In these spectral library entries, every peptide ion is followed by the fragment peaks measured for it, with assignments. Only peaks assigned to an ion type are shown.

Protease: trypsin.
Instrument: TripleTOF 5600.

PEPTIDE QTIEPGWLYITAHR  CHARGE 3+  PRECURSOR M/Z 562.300
159.09	500	imm(W)
312.17	300	y2
454.23	327	b4-H2O
484.26	400	y4
556.30	237	prec-H2O+++
597.35	999	y5
728.38	200	y12++
760.42	633	y6
794.40	200	b7-H2O
873.50	460	y7
908.46	200	b8-NH3
1213.67	733	y10
How sure: firm, 99%